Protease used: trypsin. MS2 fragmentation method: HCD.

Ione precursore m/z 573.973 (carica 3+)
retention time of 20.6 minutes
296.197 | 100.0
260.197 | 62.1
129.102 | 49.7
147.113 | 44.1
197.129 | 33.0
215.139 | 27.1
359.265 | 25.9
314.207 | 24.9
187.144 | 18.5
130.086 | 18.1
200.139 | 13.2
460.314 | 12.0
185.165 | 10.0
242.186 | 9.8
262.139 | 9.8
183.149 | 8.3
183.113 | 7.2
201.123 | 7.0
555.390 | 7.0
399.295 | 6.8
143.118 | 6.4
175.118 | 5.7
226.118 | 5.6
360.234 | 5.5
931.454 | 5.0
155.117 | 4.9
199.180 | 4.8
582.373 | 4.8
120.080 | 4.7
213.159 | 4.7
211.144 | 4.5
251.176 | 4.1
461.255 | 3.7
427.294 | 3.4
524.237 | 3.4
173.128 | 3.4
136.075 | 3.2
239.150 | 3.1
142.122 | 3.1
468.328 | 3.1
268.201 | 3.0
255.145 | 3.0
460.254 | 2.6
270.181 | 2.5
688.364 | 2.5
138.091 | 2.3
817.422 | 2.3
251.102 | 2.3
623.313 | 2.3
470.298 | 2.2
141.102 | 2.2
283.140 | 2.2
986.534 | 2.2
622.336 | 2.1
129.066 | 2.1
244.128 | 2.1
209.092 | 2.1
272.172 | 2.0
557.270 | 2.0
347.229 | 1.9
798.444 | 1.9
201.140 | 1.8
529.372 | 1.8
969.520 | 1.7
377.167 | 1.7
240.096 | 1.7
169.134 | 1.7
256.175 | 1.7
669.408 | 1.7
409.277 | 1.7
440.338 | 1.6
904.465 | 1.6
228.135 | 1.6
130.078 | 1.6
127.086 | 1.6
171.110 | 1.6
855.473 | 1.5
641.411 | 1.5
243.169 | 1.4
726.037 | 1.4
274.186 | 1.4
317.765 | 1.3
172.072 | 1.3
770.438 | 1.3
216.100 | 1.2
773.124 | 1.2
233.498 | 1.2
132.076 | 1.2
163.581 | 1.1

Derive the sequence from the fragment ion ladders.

The precursor ion at m/z 573.973 carries charge 3+, so its neutral mass is 1718.897 Da.

y ions: C-terminus first, starting mass water plus a proton (19.018):
y1 147.113: +128.095 = K
y2 262.139: +115.026 = D
y3 377.167: +115.028 = D
y4 524.237: +147.070 = F
y5 623.313: +99.076 = V
Step from the final y ion to the whole peptide (MH+): 1096.59 = an unassigned stretch

We read the b series from the N-terminus, starting from a proton (1.007):
b2 256.175: +255.168 = a gap consistent with R + V
b4 468.328: +212.153 = a gap consistent with L/I + V
b5 582.373: +114.045 = N
b6 669.408: +87.035 = S
b7 798.444: +129.036 = E
b8 855.473: +57.029 = G
b9 969.520: +114.047 = N

Joining the ladders at b 969.520 and y 623.313: 128.08 = K

Combined: {255.168}{212.153}NSEGNKVFDDK. These steps give only the mass of each gap.

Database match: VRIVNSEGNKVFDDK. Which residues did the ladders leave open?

255.168: VR, 255.170 by calculation
212.153: IV, 212.152 by calculation
Its calculated mass is 1718.895 Da, and the precursor gives 1718.897.

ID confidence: very strong, 99%
What each peak is:
mz,ion
129.10,y1-H2O
147.11,y1
130.09,y1-NH3
262.14,y2
582.37,b5
120.08,b2-NH3++
524.24,y4
239.15,b2-NH3
468.33,b4
623.31,y5
244.13,y2-H2O
798.44,b7
969.52,b9
377.17,y3
256.18,b2
669.41,b6
440.34,a4
904.47,y8-H2O
855.47,b8
641.41,a6